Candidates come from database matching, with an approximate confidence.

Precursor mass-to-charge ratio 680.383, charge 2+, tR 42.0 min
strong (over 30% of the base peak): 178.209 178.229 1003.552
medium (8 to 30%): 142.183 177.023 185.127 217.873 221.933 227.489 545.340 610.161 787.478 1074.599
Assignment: LATASEK[+114.0429]GTVIR
ID confidence: 90%
Mods: a diglycine remnant of ubiquitin on K7
Chemical formula: C57H102N18O20
Calculated mass: 1358.7518 Da
Bonds covered: 5 of 11
Source protein: WD repeat domain phosphoinositide-interacting protein 2 (WIPI2, Q9Y4P8)
Position in protein: 217-228
Protein's organism: Homo sapiens
Neutral mass: 1358.751 Da
Residues whose order the peaks leave open: L1-A2, S5-E6, G8-R12
Peak labels: 545.340 = y5, 787.478 = y6, 1003.552 = y8, 1074.599 = y9, 185.127 = b2

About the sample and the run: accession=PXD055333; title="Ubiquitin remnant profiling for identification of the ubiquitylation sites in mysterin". Species: Homo sapiens. Sample details: strain: HEK293T; material: cells; genotype: mysterin RZ finger mutant (H4509A) overexpression; extract: K-ε-GG ubiquitin remnant peptide enrichment. The proteins were cleaved with trypsin. MS2 spectra: HCD, acquired on Orbitrap Fusion Lumos.